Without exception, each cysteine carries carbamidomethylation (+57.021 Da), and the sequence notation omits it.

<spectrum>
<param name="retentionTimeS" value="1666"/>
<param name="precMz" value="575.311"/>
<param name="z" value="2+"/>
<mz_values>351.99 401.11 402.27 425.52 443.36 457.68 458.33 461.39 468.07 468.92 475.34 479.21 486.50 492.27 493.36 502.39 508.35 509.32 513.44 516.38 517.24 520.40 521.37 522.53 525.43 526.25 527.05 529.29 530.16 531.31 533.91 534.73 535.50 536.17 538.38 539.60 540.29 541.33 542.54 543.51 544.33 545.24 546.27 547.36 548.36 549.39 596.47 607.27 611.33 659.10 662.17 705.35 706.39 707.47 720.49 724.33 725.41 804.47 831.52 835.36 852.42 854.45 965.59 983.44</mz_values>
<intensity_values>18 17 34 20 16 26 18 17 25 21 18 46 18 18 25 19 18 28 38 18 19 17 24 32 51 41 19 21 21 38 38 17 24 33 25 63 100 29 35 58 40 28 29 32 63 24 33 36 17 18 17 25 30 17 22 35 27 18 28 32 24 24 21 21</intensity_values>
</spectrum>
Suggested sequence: R[Label:13C(6)15N(4)]EEEGIQLR[Label:13C(6)15N(4)] (leaning) / R[Label:13C(6)15N(4)]EEEGLQLR[Label:13C(6)15N(4)] (doubtful)
The sequence fits with Ile and with Leu.
Ion assignments, assuming the first: [(539.60, "y4"), (596.47, "y5"), (611.33, "b5"), (724.33, "b6"), (852.42, "b7"), (854.45, "y7"), (965.59, "b8"), (983.44, "y8")]

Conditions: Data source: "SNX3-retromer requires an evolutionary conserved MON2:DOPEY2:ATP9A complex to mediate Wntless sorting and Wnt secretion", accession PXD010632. Material from Homo sapiens was analysed. Protease used: trypsin. Which instrument and fragmentation? LTQ Orbitrap Velos and CID. Fragment masses are of low resolution, good to about 0.5 m/z.